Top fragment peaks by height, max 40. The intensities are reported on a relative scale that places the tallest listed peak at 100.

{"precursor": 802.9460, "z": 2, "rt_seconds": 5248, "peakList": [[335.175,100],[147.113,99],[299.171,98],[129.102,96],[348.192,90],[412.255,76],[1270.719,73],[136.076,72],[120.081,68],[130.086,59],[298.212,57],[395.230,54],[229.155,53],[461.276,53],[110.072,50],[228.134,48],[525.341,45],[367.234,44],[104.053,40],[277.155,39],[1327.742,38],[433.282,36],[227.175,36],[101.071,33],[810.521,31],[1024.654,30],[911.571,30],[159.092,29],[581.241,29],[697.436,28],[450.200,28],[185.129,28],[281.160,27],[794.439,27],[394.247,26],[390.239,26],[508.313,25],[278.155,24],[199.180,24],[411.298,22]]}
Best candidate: RIVSQLLTLMDGMK - 0.99
PTMs: none; Elemental formula: C69H125N19O20S2; Precursor error: -0.9 ppm; Bonds covered: 8 of 13; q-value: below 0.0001; Precursor neutral mass: 1603.877 Da; Stretches of unproven order: R1-L6
Fragment ions: y1 147.11; y2 278.16; y3 335.18; y4 450.20; y5 581.24; b6 697.44; b7 810.52; b8 911.57; b9 1024.65; b11 1270.72; b12 1327.74; y1-H2O 129.10; y1-NH3 130.09; precursor-NH3^2+ 794.44; imm(Q) 101.07; imm(M) 104.05

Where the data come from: The analysed material came from Drosophila melanogaster. Enzyme: trypsin. Mass spectrometer: Q Exactive. Fragmentation method: HCD.